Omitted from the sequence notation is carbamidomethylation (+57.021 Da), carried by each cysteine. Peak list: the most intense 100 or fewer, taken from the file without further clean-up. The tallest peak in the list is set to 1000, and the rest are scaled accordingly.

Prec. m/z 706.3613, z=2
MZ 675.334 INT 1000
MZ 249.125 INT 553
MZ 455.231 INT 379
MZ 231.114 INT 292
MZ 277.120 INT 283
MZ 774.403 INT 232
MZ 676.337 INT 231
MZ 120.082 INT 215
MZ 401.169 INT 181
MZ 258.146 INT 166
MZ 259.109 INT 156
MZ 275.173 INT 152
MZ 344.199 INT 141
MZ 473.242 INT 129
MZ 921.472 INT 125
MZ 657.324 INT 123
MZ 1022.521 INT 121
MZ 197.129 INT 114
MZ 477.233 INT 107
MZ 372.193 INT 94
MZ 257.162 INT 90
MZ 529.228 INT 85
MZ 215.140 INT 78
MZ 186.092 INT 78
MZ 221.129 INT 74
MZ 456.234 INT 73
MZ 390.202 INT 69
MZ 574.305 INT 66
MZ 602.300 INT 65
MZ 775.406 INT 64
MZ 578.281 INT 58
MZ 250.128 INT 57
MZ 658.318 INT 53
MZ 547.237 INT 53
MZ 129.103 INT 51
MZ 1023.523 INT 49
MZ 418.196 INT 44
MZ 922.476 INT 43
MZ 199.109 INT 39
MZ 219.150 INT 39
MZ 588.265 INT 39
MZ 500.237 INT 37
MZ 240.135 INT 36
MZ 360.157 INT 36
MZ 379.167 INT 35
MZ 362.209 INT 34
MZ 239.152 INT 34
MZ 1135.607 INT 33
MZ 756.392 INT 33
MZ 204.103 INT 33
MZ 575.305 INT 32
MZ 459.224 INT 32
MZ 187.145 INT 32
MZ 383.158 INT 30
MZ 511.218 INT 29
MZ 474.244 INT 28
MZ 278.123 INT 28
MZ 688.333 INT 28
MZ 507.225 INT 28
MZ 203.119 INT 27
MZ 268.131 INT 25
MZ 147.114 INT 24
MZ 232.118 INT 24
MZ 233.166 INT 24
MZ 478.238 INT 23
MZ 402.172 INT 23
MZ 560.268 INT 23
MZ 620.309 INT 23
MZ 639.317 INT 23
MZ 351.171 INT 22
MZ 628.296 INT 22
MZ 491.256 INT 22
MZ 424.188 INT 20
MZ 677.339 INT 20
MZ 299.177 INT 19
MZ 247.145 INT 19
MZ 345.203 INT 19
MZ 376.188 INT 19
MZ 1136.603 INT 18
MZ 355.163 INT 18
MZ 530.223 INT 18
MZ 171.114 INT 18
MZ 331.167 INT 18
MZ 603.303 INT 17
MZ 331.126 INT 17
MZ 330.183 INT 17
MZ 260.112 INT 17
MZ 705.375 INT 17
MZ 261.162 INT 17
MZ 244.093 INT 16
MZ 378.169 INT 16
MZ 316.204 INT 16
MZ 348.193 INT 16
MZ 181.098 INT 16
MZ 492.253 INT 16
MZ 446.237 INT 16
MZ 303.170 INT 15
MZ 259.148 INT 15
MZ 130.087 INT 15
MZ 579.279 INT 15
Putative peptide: EFLTFVPTSDQK (firm)
PTMs: none
Chemical formula: C65H98N14O21
Precursor mass error: +3.5 ppm
Matched intensity: 74%
Bond coverage: 10 of 11
From protein: Protein-arginine deiminase type-1 (PADI1, Q9ULC6)
Location: 475-486
Taxon: Homo sapiens
Observed mass: 1410.708 Da
Order taken from the database: E1-F2
Peaks accounted for: immonium F (120.082) | y1-H2O (129.103) | y1-NH3 (130.087) | y1 (147.114) | internal PT-CO (171.114) | internal PT-H2O (181.098) | internal LT-CO (187.145) | internal VP (197.129) | internal PT (199.109) | internal LT (215.140) | internal FV-CO (219.150) | internal FL-CO (233.166) | internal DQ (244.093) | internal FV (247.145) | a2 (249.125) | a2 isotope (250.128) | y2-H2O (257.162) | y2-NH3 (258.146) | b2-H2O (259.109) | y2-NH3 isotope (259.148) | b2-H2O isotope (260.112) | internal FL (261.162) | y2 (275.173) | b2 (277.120) | b2 isotope (278.123) | internal TFV-H2O (330.183) | internal SDQ (331.126) | internal FVP (344.199) | internal FVP isotope (345.203) | internal TFV (348.193) | a3 (362.209) | b3-H2O (372.193) | b3 (390.202) | internal PTSD (401.169) | internal PTSD isotope (402.172) | y4-H2O (459.224) | b4-H2O (473.242) | b4-H2O isotope (474.244) | y4 (477.233) | y4 isotope (478.238) | b4 (491.256) | internal PTSDQ (529.228) | y5-H2O (560.268) | y5 (578.281) | y5 isotope (579.279) | b5-H2O (620.309) | y6-H2O (657.324) | y6 (675.334) | y6 isotope (676.337) | y6 2nd isotope (677.339) | y7-H2O (756.392) | y7 (774.403) | y7 isotope (775.406) | y8 (921.472) | y8 isotope (922.476) | b9 (1022.521) | b9 isotope (1023.523) | y10 (1135.607) | y10 isotope (1136.603)

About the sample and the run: Sampled organism(s): Homo sapiens. Ion dissociation was performed by HCD.